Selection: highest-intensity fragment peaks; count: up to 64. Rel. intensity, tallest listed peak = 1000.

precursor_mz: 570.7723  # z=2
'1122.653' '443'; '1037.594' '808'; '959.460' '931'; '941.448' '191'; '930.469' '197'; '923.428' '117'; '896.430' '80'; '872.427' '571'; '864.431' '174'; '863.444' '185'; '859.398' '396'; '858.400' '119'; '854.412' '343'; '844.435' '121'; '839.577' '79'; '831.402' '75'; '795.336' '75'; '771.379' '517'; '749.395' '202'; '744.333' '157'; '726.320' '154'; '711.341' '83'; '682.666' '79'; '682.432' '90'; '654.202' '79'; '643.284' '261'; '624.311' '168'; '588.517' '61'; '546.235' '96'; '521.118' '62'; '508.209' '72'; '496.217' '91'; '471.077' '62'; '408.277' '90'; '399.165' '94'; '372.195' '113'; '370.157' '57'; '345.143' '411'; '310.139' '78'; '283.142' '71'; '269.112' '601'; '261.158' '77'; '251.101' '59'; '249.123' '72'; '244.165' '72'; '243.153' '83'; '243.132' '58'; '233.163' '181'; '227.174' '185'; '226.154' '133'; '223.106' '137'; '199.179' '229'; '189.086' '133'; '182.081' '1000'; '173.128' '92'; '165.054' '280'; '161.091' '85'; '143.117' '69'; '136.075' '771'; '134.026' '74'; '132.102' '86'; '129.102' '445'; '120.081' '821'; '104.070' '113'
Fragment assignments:
y1: 182.081
b8: 959.460
imm F: 120.081
imm Y: 136.075
y2: 269.112
b7: 872.427
b6: 771.379
b7-H2O: 854.412
PPDWF internal: 643.284
b8-H2O: 941.448
b5: 624.311
PPDWFT internal: 744.333
b2: 226.154
TS internal: 189.086
a7: 844.435
PDWF internal: 546.235
PDW internal: 399.165
PPDW internal: 496.217
TS-CO internal: 161.091
PPD internal: 310.139
FT internal: 249.123
y2-H2O: 251.101
y3: 370.157
Candidates:
1. KPPDWFTSY	confident, 99%
Precursor mass error: +1.1 ppm
Explained intensity: 53%
Cleavages seen: 5 of 8
Order not shown by the fragments: K1-P2, P3-W5

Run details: Sample details: organism: Homo sapiens infected with Mycobacterium bovis BCG; strain: THP-1; material: macrophage-like cells (PMA-differentiated); treatment: infection with BCG-GFP; extract: HLA class I-bound peptides (W6/32 immunoprecipitation); fraction: pooled odd HPLC fractions. These peptides were analyzed without prior protease digestion. The mass spectrometer used for acquisition was Orbitrap Fusion Lumos.